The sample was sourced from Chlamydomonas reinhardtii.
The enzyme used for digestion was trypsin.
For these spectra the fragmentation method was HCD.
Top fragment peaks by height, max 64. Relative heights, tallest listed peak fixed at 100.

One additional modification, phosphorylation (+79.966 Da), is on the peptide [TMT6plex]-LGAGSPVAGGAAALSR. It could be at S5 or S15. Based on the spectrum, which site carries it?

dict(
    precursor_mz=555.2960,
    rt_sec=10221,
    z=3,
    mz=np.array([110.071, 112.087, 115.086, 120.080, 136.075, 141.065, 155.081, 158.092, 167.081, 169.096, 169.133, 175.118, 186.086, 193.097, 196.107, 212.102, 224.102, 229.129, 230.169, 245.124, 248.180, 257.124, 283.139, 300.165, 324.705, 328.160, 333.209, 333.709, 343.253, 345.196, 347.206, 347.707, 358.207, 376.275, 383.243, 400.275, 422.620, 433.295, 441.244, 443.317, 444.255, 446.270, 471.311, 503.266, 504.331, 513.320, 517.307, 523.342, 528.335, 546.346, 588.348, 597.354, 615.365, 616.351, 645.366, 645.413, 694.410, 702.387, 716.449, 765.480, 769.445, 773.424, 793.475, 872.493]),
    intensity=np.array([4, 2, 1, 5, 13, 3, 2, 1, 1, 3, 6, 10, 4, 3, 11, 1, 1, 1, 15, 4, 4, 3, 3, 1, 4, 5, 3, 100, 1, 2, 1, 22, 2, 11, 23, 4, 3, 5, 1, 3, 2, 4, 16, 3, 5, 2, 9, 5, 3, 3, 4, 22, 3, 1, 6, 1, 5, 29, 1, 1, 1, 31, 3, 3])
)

S5 is the site: [TMT6plex]-LGAGS[Phospho]PVAGGAAALSR. When tested against y5 at 517.307, y8 at 702.387 and y9 at 773.424, the placement at S5 holds and the placement at S15 does not.

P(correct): 99%
Marked peaks: 112.087: immonium R-NH3, 158.092: y1-NH3, 175.118: y1, 186.086: internal-GAG, 230.169: cleaved tag, 245.124: y2-NH3, 257.124: internal-AGGA, 343.253: b1, 358.207: y3-NH3, 400.275: b2, 443.317: a3, 446.270: y4, 471.311: b3, 517.307: y5, 528.335: b4, 588.348: y6, 597.354: b5-H3PO4, 645.366: y7, 694.410: b6-H3PO4, 702.387: y8, 773.424: y9, 793.475: b7-H3PO4, 872.493: y10